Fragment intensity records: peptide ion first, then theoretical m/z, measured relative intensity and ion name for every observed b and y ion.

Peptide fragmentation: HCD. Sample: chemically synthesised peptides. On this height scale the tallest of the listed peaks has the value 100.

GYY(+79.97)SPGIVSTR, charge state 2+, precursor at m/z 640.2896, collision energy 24
175.119 / 2% (y1), 221.092 / 17% (b2), 276.167 / 3% (y2), 363.199 / 30% (y3)
365.216 / 10% (y7++), 408.732 / 2% (y8++), 462.267 / 46% (y4), 464.122 / 56% (b3)
530.247 / 4% (y9++), 551.154 / 47% (b4), 575.351 / 4% (y5), 611.779 / 9% (y10++)
632.373 / 13% (y6), 648.207 / 2% (b5), 705.228 / 2% (b6), 729.425 / 100% (y7)
816.457 / 52% (y8), 818.312 / 22% (b7), 917.380 / 15% (b8), 1004.412 / 2% (b9)
1059.487 / 48% (y9)

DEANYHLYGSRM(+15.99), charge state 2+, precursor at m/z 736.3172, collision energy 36
166.053 / 7% (y1), 245.077 / 100% (b2), 316.114 / 39% (b3), 322.154 / 2% (y2)
409.186 / 4% (y3), 430.157 / 32% (b4), 440.211 / 23% (y7++), 466.208 / 27% (y4)
521.742 / 6% (y8++), 578.764 / 5% (y9++), 593.220 / 21% (b5), 614.282 / 11% (y10++)
629.271 / 55% (y5), 653.794 / 4% (b11++), 678.804 / 5% (y11++), 730.279 / 27% (b6)
742.355 / 46% (y6), 843.363 / 14% (b7), 879.414 / 26% (y7), 1006.427 / 4% (b8)
1042.477 / 7% (y8), 1063.448 / 1% (b9), 1156.520 / 3% (y9), 1227.557 / 1% (y10)

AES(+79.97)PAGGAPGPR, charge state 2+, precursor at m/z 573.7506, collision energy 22
175.119 / 4% (y1), 201.087 / 12% (b2), 272.172 / 7% (y2), 329.193 / 4% (y3)
368.085 / 52% (b3), 390.212 / 25% (y9++), 426.246 / 100% (y4), 473.711 / 38% (y10++)
497.283 / 14% (y5), 536.175 / 17% (b5), 538.232 / 5% (y11++), 554.305 / 17% (y6)
593.197 / 8% (b6), 611.326 / 49% (y7), 682.363 / 11% (y8), 721.255 / 22% (b8)
779.416 / 62% (y9), 946.414 / 14% (y10)

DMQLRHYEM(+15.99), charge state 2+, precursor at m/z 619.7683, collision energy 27
166.053 / 29% (y1), 247.075 / 11% (b2), 295.096 / 16% (y2), 375.133 / 16% (b3)
391.192 / 11% (b6++), 458.159 / 13% (y3), 472.724 / 20% (b7++), 488.217 / 11% (b4)
496.735 / 16% (y7++), 537.245 / 100% (b8++), 562.255 / 38% (y8++), 595.218 / 11% (y4)
644.318 / 22% (b5), 751.319 / 18% (y5), 781.377 / 33% (b6), 864.403 / 16% (y6)
944.441 / 20% (b7), 992.462 / 11% (y7), 1073.483 / 11% (b8)

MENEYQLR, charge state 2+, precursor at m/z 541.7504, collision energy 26
175.119 / 8% (y1), 261.090 / 42% (b2), 288.203 / 8% (y2), 375.133 / 8% (b3)
411.709 / 3% (y6++), 416.262 / 14% (y3), 504.176 / 5% (b4), 579.325 / 32% (y4)
667.239 / 1% (b5), 708.367 / 19% (y5), 822.410 / 100% (y6), 951.453 / 32% (y7)

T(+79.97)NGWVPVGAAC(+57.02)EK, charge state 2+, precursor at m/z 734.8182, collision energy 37
147.113 / 3% (y1), 276.155 / 3% (y2), 296.064 / 1% (b2), 416.205 / 4% (y8++)
436.186 / 13% (y3), 507.223 / 13% (y4), 578.260 / 6% (y5), 635.282 / 25% (y6)
734.350 / 14% (y7), 831.403 / 100% (y8), 930.471 / 15% (y9), 1116.551 / 4% (y10)
1173.572 / 2% (y11)

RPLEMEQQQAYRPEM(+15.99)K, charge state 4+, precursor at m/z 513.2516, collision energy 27
147.113 / 4% (y1), 212.099 / 2% (y3++), 248.648 / 3% (b4++), 254.161 / 16% (b2)
294.148 / 7% (y2), 314.168 / 3% (b5++), 338.676 / 3% (y5++), 367.245 / 29% (b3)
378.689 / 13% (b6++), 389.526 / 1% (y9+++), 420.208 / 9% (y6++), 432.212 / 4% (y10+++)
442.718 / 10% (b7++), 455.726 / 29% (y7++), 475.226 / 1% (y11+++), 496.288 / 100% (b4)
506.748 / 5% (b8++), 518.906 / 4% (y12+++), 519.755 / 43% (y8++), 543.272 / 11% (b13+++)
570.777 / 3% (b9++), 583.785 / 43% (y9++), 586.286 / 2% (b14+++), 606.296 / 2% (b10++)
627.328 / 62% (b5), 647.814 / 51% (y10++), 676.345 / 6% (y5), 687.827 / 2% (b11++)
712.335 / 31% (y11++), 756.371 / 31% (b6), 777.856 / 12% (y12++), 839.408 / 4% (y6)
842.377 / 2% (y13++), 884.429 / 8% (b7), 910.445 / 6% (y7), 1012.488 / 2% (b8)
1038.504 / 3% (y8)

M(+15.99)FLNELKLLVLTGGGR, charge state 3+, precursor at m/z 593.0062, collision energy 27
175.119 / 4% (y1), 224.119 / 5% (y5++), 280.661 / 6% (y6++), 289.162 / 6% (y3)
295.111 / 22% (b2), 330.195 / 3% (y7++), 346.183 / 52% (y4), 408.195 / 16% (b3)
446.733 / 7% (b7++), 447.231 / 94% (y5), 503.276 / 28% (b8++), 507.327 / 4% (y10++)
522.238 / 2% (b4), 559.818 / 20% (b9++), 560.315 / 100% (y6), 563.869 / 6% (y11++)
609.352 / 10% (b10++), 628.390 / 3% (y12++), 651.281 / 8% (b5), 659.383 / 62% (y7)
665.894 / 5% (b11++), 685.412 / 29% (y13++), 716.418 / 8% (b12++), 741.954 / 39% (y14++)
764.365 / 14% (b6), 772.468 / 15% (y8), 815.488 / 10% (y15++), 885.552 / 11% (y9)
892.460 / 8% (b7), 1005.544 / 20% (b8), 1013.647 / 2% (y10), 1118.628 / 14% (b9)
1217.696 / 10% (b10), 1330.780 / 1% (b11)

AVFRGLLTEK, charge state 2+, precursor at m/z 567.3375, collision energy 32
147.113 / 100% (y1), 171.113 / 16% (b2), 276.155 / 41% (y2), 318.181 / 1% (b3)
322.698 / 3% (b6++), 377.203 / 48% (y3), 379.240 / 2% (b7++), 429.763 / 7% (b8++)
474.282 / 17% (b4), 482.285 / 16% (y8++), 490.287 / 12% (y4), 494.285 / 1% (b9++)
531.304 / 4% (b5), 531.819 / 7% (y9++), 603.371 / 2% (y5), 644.388 / 39% (b6)
660.393 / 11% (y6), 757.472 / 79% (b7), 816.494 / 4% (y7), 858.520 / 62% (b8)
963.562 / 21% (y8), 987.562 / 96% (b9)

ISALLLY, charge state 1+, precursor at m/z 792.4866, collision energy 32
182.081 / 3% (y1), 201.123 / 4% (b2), 272.160 / 79% (b3), 295.165 / 9% (y2)
385.245 / 100% (b4), 498.329 / 36% (b5), 611.413 / 5% (b6)

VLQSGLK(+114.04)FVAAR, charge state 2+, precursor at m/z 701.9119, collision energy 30
175.119 / 15% (y1), 213.160 / 26% (b2), 246.156 / 12% (y2), 317.193 / 29% (y3)
341.218 / 19% (b3), 403.238 / 6% (y6++), 416.262 / 16% (y4), 428.250 / 5% (b4)
459.780 / 3% (y7++), 485.272 / 6% (b5), 488.290 / 4% (y8++), 531.806 / 11% (y9++)
563.330 / 40% (y5), 595.836 / 24% (y10++), 598.356 / 4% (b6), 652.378 / 20% (y11++)
805.468 / 33% (y6), 840.494 / 4% (b7), 918.552 / 12% (y7), 975.573 / 51% (y8)
987.562 / 3% (b8), 1062.605 / 100% (y9), 1086.631 / 3% (b9), 1190.664 / 39% (y10)